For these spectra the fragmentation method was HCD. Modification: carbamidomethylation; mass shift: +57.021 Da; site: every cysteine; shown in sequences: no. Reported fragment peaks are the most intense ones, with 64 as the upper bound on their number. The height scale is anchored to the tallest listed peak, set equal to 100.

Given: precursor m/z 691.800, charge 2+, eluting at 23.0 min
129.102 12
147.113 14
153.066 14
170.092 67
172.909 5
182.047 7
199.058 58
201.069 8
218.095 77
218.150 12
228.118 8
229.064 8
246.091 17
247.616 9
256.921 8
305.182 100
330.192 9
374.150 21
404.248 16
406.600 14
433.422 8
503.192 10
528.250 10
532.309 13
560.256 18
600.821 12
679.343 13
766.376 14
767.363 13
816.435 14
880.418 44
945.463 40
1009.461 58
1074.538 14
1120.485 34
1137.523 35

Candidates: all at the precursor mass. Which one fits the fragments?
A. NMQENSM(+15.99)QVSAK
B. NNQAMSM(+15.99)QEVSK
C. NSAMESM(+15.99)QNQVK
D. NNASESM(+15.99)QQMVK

Pick A, NMQENSM(+15.99)QVSAK.

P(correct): 90%
Marked peaks: 129.10: y1-H2O, 147.11: y1, 218.10: a2, 218.15: y2, 229.06: b2-NH3, 246.09: b2, 305.18: y3, 374.15: b3, 404.25: y4, 503.19: b4, 532.31: y5, 560.26: y10-H2O²⁺, 679.34: y6, 766.38: y7, 880.42: y8, 945.46: y9-CH4SO, 1009.46: y9, 1120.49: y10-NH3, 1137.52: y10